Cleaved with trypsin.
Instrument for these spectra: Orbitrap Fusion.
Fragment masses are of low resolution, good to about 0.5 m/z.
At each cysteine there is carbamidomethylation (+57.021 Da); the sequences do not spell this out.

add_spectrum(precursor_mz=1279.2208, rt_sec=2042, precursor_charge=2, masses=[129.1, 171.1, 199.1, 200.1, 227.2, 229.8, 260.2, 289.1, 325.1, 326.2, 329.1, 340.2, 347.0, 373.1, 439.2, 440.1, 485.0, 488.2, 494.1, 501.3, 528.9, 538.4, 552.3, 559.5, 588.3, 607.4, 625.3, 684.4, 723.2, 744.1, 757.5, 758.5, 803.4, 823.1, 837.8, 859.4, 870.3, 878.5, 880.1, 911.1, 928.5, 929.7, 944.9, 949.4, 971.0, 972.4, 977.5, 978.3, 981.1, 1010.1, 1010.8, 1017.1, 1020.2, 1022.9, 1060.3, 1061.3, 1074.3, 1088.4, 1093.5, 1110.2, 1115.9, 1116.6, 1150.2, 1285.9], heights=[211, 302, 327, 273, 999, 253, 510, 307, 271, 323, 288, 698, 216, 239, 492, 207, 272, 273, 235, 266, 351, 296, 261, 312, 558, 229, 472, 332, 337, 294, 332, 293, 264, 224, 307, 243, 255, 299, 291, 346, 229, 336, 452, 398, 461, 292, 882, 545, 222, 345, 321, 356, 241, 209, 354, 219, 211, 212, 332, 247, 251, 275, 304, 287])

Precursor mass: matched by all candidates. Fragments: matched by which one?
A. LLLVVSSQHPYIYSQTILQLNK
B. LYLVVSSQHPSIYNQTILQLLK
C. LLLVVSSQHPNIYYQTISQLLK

Option C: LLLVVSSQHPNIYYQTISQLLK. Ion types: b and y; matched: 12 for A, 7 for B and 17 for C.

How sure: near certain
Peaks accounted for:
y1-18 129.1
a2 199.1
b2 227.2
y2 260.2
b3 340.2
y3 373.1
b4 439.2
y4 501.3
b5 538.4
y5 588.3
b6-18 607.4
b6 625.3
y14^2 859.4
b15^2 878.5
b9 977.5
b9+i 978.3
y18^2 1060.3
y9 1093.5